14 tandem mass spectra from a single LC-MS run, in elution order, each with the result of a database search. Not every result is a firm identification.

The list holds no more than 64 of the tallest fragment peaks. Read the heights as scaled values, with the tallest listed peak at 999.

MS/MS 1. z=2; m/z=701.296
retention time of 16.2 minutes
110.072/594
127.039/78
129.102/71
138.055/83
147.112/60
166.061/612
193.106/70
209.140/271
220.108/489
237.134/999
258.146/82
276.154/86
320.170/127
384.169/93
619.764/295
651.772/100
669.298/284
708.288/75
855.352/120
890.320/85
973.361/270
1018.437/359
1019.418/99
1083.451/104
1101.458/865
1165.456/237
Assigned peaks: 110.072 is immonium H, 129.102 is y1-H2O, 147.112 is y1, 209.140 is a2, 237.134 is b2, 258.146 is y2-H2O, 276.154 is y2, 320.170 is b3-CH4SO, 384.169 is b3, 669.298 is p-CH4SO++, 708.288 is y6, 855.352 is y7, 1018.437 is y8, 1101.458 is y9-CH4SO, 1165.456 is y9
Shortlist:
1. VHM[+15.9949]YFHSGEEK, carrying a sodium ion in place of a proton (+21.982 Da) at an undetermined site (good)

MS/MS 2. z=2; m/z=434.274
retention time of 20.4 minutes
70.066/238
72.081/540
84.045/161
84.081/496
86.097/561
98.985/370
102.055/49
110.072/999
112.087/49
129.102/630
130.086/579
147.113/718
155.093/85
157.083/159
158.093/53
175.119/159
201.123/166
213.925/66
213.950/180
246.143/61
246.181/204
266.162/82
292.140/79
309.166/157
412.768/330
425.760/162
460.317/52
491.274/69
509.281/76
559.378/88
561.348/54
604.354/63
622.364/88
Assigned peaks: 72.081 is immonium V, 84.081 is immonium K-NH3, 86.097 is immonium L/I, 110.072 is immonium H, 129.102 is y1-H2O, 130.086 is y1-NH3, 147.113 is y1, 201.123 is internal-VT, 246.143 is b4-H2O++, 246.181 is y2, 292.140 is b2-NH3, 309.166 is b2, 425.760 is p-NH3++, 460.317 is y4, 491.274 is b4-H2O, 509.281 is b4, 559.378 is y5, 604.354 is b5-H2O, 622.364 is b5
Shortlist:
1. HK[+43.0058]VTLVK (fair)
2. [+43.0058]-HKVTLVK (speculative)
The peaks do not settle the modification site.

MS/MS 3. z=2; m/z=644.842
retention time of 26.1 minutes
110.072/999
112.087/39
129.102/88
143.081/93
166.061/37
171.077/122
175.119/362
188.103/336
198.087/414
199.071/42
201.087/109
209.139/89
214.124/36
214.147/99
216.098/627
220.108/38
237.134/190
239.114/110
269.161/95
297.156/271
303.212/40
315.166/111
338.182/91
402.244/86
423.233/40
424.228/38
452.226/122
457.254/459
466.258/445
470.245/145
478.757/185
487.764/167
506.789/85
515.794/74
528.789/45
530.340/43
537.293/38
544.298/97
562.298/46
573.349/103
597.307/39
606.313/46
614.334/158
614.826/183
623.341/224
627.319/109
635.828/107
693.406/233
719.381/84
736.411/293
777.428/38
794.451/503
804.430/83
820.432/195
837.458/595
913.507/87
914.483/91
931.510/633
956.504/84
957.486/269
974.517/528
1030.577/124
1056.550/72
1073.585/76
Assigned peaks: 110.072 is immonium H, 112.087 is immonium R-NH3, 175.119 is y1, 188.103 is a2, 198.087 is b2-H2O, 199.071 is b2-NH3, 209.139 is internal-VH-CO, 216.098 is b2, 237.134 is internal-VH, 239.114 is internal-HT, 297.156 is b3-H2O, 315.166 is b3, 338.182 is internal-TVH, 402.244 is y3, 424.228 is a4, 452.226 is b4, 478.757 is y7-H2O++, 487.764 is y7++, 537.293 is y8++, 562.298 is internal-YK[+43.0058]NL, 573.349 is y4, 719.381 is y5-NH3, 736.411 is y5, 820.432 is y6-NH3, 837.458 is y6, 956.504 is y7-H2O, 957.486 is y7-NH3, 974.517 is y7, 1056.550 is y8-NH3, 1073.585 is y8
Shortlist:
1. NTVHTYK[+43.0058]NLR (good)

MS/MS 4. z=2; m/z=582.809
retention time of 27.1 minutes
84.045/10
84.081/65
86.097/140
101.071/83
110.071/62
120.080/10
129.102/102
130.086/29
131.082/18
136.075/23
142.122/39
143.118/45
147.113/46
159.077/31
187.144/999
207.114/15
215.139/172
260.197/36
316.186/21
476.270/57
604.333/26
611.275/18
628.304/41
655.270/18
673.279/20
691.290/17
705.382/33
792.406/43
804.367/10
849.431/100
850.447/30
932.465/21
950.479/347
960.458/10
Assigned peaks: 84.045 is immonium E-H2O, 84.081 is immonium K-NH3, 86.097 is immonium L/I, 101.071 is immonium Q, 129.102 is y1-H2O, 130.086 is y1-NH3, 131.082 is internal-TG-CO, 147.113 is y1, 159.077 is internal-TG, 187.144 is a2, 215.139 is b2, 260.197 is y2, 316.186 is b3, 476.270 is y4, 604.333 is y5, 705.382 is y6, 792.406 is y7, 849.431 is y8, 932.465 is y9-H2O, 950.479 is y9
Shortlist:
1. TITGSTQSEIK (fair)

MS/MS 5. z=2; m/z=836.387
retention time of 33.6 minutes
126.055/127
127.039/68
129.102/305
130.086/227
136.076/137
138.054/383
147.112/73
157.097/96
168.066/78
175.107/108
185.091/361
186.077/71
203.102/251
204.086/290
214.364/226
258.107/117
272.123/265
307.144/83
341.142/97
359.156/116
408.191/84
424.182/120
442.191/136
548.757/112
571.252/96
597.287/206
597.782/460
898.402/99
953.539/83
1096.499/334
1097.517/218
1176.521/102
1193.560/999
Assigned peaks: 129.102 is y1-H2O, 130.086 is y1-NH3, 136.076 is immonium Y, 147.112 is y1, 175.107 is a2, 185.091 is b2-H2O, 203.102 is b2, 272.123 is b3-H2O, 307.144 is y2, 359.156 is b4-H2O, 408.191 is y3, 548.757 is y9++, 571.252 is y4, 597.287 is y10++, 898.402 is y7, 1096.499 is y9, 1176.521 is y10-NH3, 1193.560 is y10
Shortlist:
1. TTSSTPPTVNNYTC[+57.0215]K selected as M+1 (firm)

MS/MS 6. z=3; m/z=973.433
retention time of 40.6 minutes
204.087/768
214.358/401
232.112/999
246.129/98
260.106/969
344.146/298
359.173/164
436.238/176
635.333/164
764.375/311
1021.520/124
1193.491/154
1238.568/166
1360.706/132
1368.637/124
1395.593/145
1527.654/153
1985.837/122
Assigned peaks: 232.112 is a2, 260.106 is b2, 359.173 is b3, 436.238 is y4, 635.333 is y6, 764.375 is y7, 1021.520 is y10, 1238.568 is y12, 1527.654 is y14
Shortlist:
1. C[+57.0215]VVSEATGKPTC[+57.0215]VC[+57.0215]EGC[+57.0215]SAVEAQSTTK selected as M+2 (good)

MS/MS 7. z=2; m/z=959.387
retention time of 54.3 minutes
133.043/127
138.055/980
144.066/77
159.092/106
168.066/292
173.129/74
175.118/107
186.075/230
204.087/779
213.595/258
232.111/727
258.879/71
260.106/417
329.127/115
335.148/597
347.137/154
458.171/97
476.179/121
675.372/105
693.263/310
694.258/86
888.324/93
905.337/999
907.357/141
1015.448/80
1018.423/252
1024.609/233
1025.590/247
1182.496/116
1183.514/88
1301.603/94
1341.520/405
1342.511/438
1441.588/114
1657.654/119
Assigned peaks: 133.043 is a1, 175.118 is y1, 232.111 is a2, 260.106 is b2, 329.127 is b3-H2O, 335.148 is y2, 347.137 is b3, 458.171 is b4-H2O, 476.179 is b4, 693.263 is y5, 905.337 is y7, 1018.423 is y8, 1341.520 is y10
Shortlist:
1. C[+57.0215]VSEVC[+57.0215]YLPDENDC[+57.0215]R selected as M+2 (firm)

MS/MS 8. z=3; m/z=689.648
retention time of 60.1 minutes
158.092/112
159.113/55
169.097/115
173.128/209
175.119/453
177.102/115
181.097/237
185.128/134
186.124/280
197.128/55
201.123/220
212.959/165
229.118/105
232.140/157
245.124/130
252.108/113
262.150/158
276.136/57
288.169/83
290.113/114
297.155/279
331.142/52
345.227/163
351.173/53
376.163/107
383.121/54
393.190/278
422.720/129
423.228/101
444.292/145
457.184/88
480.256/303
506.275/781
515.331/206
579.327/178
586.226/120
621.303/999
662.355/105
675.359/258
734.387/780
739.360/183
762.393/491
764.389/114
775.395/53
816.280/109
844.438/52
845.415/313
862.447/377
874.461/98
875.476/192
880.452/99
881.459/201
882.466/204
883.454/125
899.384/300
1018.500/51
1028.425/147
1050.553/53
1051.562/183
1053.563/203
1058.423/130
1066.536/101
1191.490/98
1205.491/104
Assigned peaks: 158.092 is y1-NH3, 169.097 is b2-NH3, 175.119 is y1, 186.124 is b2, 201.123 is internal-ID-CO, 229.118 is internal-ID, 245.124 is y2-NH3, 262.150 is y2, 276.136 is internal-FQ, 297.155 is internal-PAQ, 376.163 is y3-NH3, 393.190 is y3, 422.720 is y7-H2O++, 457.184 is internal-PAQC[+57.0215], 506.275 is y4, 586.226 is internal-PAQC[+57.0215]E, 621.303 is y5, 734.387 is y6, 844.438 is y7-H2O, 845.415 is y7-NH3, 862.447 is y7, 1058.423 is b10, 1066.536 is y9, 1205.491 is b11
Shortlist:
1. GKPAQC[+57.0215]EN[+0.9840]DGFQIDIMSR (fair)
2. GKPAQ[+0.9840]C[+57.0215]ENDGFQIDIMSR (speculative)
The peaks do not settle the modification site.

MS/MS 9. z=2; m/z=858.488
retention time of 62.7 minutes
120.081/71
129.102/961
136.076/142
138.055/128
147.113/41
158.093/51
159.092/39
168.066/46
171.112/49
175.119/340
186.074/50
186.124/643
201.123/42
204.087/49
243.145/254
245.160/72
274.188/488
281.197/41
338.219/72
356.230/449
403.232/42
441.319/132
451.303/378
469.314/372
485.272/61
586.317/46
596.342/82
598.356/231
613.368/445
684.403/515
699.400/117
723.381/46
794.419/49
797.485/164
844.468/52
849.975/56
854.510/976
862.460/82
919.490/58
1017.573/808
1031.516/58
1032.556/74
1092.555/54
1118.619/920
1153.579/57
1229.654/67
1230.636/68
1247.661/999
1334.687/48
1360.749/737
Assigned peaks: -
Shortlist: unassigned

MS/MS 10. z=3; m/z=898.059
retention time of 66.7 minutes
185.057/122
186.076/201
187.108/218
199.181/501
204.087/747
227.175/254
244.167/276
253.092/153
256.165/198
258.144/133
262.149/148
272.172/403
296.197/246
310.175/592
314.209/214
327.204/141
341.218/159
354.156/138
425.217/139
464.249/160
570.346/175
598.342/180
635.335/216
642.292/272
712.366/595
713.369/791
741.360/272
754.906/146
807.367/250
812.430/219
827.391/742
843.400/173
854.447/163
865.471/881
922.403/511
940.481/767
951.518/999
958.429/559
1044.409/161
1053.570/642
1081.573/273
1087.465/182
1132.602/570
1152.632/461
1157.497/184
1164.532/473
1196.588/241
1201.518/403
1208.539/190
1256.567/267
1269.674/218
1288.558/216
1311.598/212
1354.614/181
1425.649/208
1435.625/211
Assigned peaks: 187.108 is b2, 262.149 is y2, 296.197 is internal-TLV-H2O, 314.209 is internal-TLV, 425.217 is y3, 712.366 is y6, 713.369 is y6 isotope, 827.391 is y7, 958.429 is y8, 1044.409 is b9, 1087.465 is y9, 1157.497 is b10, 1201.518 is y10, 1256.567 is b11, 1288.558 is y11, 1435.625 is y12
Shortlist:
1. SVEC[+57.0215]DTNHTLVFSNEMDSSLYSR selected as M+1 (firm)

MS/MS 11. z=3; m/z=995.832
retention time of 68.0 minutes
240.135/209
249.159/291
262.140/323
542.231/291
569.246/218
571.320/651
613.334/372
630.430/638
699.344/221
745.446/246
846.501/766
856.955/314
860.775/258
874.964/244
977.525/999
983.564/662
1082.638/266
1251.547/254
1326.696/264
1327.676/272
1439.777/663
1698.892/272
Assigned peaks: 542.231 is b4, 630.430 is y5, 745.446 is y6, 846.501 is y7, 983.564 is y8, 1082.638 is y9, 1326.696 is y11, 1439.777 is y12, 1698.892 is y15
Shortlist:
1. EFQHGEGGTGTAISTALEDVHTDILTKR selected as M+2 (good)

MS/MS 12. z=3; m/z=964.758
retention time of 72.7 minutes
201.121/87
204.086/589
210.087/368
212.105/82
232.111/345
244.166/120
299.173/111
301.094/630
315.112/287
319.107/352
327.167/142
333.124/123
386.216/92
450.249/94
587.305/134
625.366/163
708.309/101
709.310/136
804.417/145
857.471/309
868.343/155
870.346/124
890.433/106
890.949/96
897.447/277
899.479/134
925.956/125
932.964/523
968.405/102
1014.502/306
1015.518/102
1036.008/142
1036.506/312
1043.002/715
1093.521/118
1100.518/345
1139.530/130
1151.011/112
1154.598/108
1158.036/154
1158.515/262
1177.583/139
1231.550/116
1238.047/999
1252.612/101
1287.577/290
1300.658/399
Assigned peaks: 301.094 is b3-H2O, 319.107 is b3, 804.417 is y13++, 857.471 is y7, 897.447 is y15++, 932.964 is y16++, 1014.502 is y17++, 1043.002 is y18++, 1100.518 is y19++, 1158.036 is y20++, 1238.047 is y21++, 1287.577 is y22++
Shortlist:
1. GTC[+57.0215]VC[+57.0215]DDGYAGEYC[+57.0215]VASR[+14.0157]PLPMMLR (speculative)

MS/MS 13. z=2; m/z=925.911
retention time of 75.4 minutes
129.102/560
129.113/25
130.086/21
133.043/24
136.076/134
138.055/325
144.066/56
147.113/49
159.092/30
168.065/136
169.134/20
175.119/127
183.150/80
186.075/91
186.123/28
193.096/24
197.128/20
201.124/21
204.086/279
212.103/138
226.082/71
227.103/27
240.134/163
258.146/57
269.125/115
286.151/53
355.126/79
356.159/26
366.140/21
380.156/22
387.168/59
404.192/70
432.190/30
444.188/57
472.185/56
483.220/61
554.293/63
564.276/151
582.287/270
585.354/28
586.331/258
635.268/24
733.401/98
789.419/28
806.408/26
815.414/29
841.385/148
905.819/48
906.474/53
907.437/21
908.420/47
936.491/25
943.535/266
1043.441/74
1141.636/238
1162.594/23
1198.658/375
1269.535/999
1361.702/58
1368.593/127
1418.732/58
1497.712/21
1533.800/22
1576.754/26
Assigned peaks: 129.113 is immonium R, 136.076 is immonium Y, 159.092 is immonium W, 175.119 is y1, 226.082 is b3, 355.126 is b4, 483.220 is b5, 554.293 is a6, 564.276 is b6-H2O, 582.287 is b6, 635.268 is y9++, 841.385 is y5, 1043.441 is y7, 1269.535 is y9, 1368.593 is y10
Shortlist:
1. GN[-17.0265]AEKVPESDMWWYR (fair)

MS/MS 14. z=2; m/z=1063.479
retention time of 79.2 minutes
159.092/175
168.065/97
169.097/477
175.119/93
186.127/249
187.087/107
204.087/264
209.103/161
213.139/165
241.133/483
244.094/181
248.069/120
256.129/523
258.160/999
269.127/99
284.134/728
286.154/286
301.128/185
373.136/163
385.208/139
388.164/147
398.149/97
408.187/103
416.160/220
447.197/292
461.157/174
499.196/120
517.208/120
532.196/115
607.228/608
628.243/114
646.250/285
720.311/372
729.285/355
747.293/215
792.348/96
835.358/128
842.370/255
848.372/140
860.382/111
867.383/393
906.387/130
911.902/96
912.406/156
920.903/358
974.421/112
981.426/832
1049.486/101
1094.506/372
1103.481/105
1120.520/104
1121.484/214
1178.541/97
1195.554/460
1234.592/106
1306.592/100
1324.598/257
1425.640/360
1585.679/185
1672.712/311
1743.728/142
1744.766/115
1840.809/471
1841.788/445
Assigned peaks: 159.092 is immonium W, 169.097 is internal-PA, 209.103 is internal-HA, 248.069 is internal-SC[+57.0215], 256.129 is internal-PAS, 258.160 is a2, 284.134 is y3, 286.154 is b2, 301.128 is internal-YH, 416.160 is internal-PASC[+57.0215], 447.197 is y4, 461.157 is internal-C[+57.0215]YH, 517.208 is internal-PASC[+57.0215]T, 532.196 is internal-C[+57.0215]YHA, 607.228 is y5, 646.250 is internal-PASC[+57.0215]TE, 720.311 is y6, 867.383 is y7, 911.902 is y16-H2O++, 912.406 is y16-H2O++ isotope, 920.903 is y16++, 981.426 is y8, 1094.506 is y9, 1178.541 is y10-NH3, 1195.554 is y10, 1306.592 is y11-H2O, 1324.598 is y11, 1425.640 is y12, 1585.679 is y13, 1672.712 is y14, 1743.728 is y15, 1840.809 is y16
Shortlist:
1. WVPASC[+57.0215]TETINFLC[+57.0215]YHAG (fair)

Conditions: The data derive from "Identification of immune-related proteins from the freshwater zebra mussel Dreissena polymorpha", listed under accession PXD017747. Taxonomy: Dreissena polymorpha. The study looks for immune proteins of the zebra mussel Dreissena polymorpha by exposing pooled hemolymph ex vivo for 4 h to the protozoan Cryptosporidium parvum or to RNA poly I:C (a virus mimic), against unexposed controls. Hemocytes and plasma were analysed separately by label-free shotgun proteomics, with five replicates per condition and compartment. Proteins were digested with trypsin. These spectra were measured on Q Exactive HF.